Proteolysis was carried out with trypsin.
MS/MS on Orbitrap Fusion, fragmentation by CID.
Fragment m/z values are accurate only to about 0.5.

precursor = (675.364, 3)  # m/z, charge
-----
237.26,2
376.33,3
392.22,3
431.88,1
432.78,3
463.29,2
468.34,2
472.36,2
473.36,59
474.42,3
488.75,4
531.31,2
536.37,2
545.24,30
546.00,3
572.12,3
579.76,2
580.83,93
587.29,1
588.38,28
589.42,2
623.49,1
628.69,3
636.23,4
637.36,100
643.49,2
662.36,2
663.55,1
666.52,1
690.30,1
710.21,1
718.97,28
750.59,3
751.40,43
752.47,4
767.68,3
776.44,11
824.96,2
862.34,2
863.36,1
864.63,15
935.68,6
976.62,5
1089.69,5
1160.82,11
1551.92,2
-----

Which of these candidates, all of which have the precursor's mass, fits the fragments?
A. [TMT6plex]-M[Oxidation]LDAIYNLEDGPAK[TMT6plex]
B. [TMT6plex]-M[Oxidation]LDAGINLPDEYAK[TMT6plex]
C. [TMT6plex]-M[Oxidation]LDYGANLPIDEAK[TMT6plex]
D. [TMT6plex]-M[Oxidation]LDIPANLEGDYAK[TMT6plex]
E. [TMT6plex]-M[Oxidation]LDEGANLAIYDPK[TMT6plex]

Choice E, [TMT6plex]-M[Oxidation]LDEGANLAIYDPK[TMT6plex].

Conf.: 99%
Peak labels: 237.26 (y(2)^2); 432.78 (y(5)^2); 468.34 (y(6)^2); 472.36 (b(2)-H2O); 473.36 (y(2)); 474.42 (y(2) iso1); 488.75 (b(7)^2); 536.37 (b(8)-H2O^2); 545.24 (b(8)^2); 572.12 (b(9)-H2O^2); 580.83 (b(9)^2); 588.38 (y(3)); 589.42 (y(3) iso1); 628.69 (b(10)-H2O^2); 637.36 (b(10)^2); 718.97 (b(11)^2); 751.40 (y(4)); 752.47 (y(4) iso1); 767.68 (b(12)-H2O^2); 776.44 (b(12)^2); 864.63 (y(5)); 935.68 (y(6)); 976.62 (b(7)); 1089.69 (b(8)); 1160.82 (b(9)); 1551.92 (b(12))